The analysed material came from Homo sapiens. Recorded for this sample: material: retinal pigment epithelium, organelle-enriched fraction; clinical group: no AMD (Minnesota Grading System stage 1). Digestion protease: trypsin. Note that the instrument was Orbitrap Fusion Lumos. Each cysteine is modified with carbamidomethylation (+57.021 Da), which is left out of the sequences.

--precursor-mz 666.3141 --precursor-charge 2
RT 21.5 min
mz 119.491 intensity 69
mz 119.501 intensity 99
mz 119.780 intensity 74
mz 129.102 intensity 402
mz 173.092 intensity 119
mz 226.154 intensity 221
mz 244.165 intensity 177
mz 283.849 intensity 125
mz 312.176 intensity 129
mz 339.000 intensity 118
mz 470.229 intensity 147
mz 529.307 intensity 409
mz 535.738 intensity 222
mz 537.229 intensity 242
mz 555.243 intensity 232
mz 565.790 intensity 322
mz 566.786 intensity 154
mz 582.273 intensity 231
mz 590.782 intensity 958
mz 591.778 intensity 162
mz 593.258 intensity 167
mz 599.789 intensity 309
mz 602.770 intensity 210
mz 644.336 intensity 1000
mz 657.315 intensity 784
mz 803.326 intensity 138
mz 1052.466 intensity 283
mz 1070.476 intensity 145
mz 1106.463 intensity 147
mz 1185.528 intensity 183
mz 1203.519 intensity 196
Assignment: KPEDW[+31.9898]DERPK, 90%
Mods: dioxidation on W5; Molecular formula: C57H86N16O21; Theoretical neutral mass: 1330.6153 Da; Cleavages seen: 7 of 9; Protein match: Calnexin (CANX, P27824); Location: 283-292; Taxon: Homo sapiens; Neutral mass: 1330.614 Da; Residues whose order the peaks leave open: E3-D4, E7-R8
Interpreted peaks:
644.336 → y5
657.315 → p-H2O²⁺
529.307 → y4
129.102 → y1-H2O
535.738 → b8-H2O²⁺
226.154 → b2
1203.519 → y9
1185.528 → b9
244.165 → y2
593.258 → b9²⁺
1106.463 → y8
470.229 → b4
803.326 → b6